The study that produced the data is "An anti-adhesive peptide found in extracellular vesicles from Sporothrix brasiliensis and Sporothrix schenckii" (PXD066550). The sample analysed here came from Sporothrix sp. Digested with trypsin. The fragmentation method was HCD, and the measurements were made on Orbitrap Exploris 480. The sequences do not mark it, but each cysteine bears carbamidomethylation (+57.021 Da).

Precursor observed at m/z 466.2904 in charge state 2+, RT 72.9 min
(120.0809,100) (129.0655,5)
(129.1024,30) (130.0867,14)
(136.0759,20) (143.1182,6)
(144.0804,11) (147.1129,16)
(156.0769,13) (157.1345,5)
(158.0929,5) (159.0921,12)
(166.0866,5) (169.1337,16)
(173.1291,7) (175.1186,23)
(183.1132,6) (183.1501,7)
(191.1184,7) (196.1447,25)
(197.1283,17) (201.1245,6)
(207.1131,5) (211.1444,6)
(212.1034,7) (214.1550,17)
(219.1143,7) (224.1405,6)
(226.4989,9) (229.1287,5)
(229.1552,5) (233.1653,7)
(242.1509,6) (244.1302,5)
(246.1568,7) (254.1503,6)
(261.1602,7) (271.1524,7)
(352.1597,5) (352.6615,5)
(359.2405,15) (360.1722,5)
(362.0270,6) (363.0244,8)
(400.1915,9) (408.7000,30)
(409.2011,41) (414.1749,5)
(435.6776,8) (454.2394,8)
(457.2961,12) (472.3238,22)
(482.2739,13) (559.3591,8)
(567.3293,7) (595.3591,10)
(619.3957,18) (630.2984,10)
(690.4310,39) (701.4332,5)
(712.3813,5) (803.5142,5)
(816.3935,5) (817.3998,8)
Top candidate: QLAFLIAR, probability 99%
Modifications: none; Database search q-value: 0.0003
Ions assigned:
(120.0809,100)[F immonium] (129.0655,5)[unknown]
(129.1024,30)[unknown] (130.0867,14)[unknown]
(136.0759,20)[unknown] (143.1182,6)[unknown]
(144.0804,11)[unknown] (147.1129,16)[unknown]
(156.0769,13)[unknown] (157.1345,5)[unknown]
(158.0929,5)[y1-NH3] (159.0921,12)[unknown]
(166.0866,5)[unknown] (169.1337,16)[unknown]
(173.1291,7)[unknown] (175.1186,23)[y1]
(183.1132,6)[unknown] (183.1501,7)[unknown]
(191.1184,7)[unknown] (196.1447,25)[unknown]
(197.1283,17)[unknown] (201.1245,6)[unknown]
(207.1131,5)[unknown] (211.1444,6)[unknown]
(212.1034,7)[unknown] (214.1550,17)[a2]
(219.1143,7)[unknown] (224.1405,6)[b2-H2O]
(226.4989,9)[unknown] (229.1287,5)[y2-NH3]
(229.1552,5)[unknown] (233.1653,7)[unknown]
(242.1509,6)[b2] (244.1302,5)[unknown]
(246.1568,7)[y2] (254.1503,6)[unknown]
(261.1602,7)[unknown] (271.1524,7)[unknown]
(352.1597,5)[unknown] (352.6615,5)[unknown]
(359.2405,15)[y3] (360.1722,5)[unknown]
(362.0270,6)[unknown] (363.0244,8)[unknown]
(400.1915,9)[unknown] (408.7000,30)[unknown]
(409.2011,41)[unknown] (414.1749,5)[unknown]
(435.6776,8)[unknown] (454.2394,8)[unknown]
(457.2961,12)[unknown] (472.3238,22)[y4]
(482.2739,13)[unknown] (559.3591,8)[unknown]
(567.3293,7)[unknown] (595.3591,10)[unknown]
(619.3957,18)[y5] (630.2984,10)[unknown]
(690.4310,39)[y6] (701.4332,5)[unknown]
(712.3813,5)[unknown] (803.5142,5)[y7]
(816.3935,5)[unknown] (817.3998,8)[unknown]